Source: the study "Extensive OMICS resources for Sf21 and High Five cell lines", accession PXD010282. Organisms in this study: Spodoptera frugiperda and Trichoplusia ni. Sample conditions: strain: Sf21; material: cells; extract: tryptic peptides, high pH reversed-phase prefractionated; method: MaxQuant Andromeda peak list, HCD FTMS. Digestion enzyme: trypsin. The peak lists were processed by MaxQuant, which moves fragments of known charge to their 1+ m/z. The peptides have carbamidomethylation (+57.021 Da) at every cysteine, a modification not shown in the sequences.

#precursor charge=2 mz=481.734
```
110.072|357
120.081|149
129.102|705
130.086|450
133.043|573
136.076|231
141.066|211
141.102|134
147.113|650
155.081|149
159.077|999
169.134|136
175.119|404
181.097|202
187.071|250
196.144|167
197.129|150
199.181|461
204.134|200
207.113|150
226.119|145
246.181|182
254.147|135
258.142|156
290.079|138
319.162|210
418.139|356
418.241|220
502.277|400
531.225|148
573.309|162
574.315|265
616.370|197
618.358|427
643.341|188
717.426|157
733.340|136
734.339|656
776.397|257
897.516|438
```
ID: DACEQLVK
Match confidence: almost certain, 98%
Lower-ranked matches: none
Mods: only the fixed ones; Molecular formula: C39H67N11O15S; Backbone bonds with an ion: 4 of 7; Observed mass: 961.453 Da; Residues whose order the peaks leave open: D1-A2, E4-L6
Assignments:
129.10 → y1-H2O
130.09 → y1-NH3
133.04 → imm. C(cam)
147.11 → y1
159.08 → a2
187.07 → b2
246.18 → y2
418.14 → CEQ internal
531.23 → CEQL internal
616.37 → y5
776.40 → y6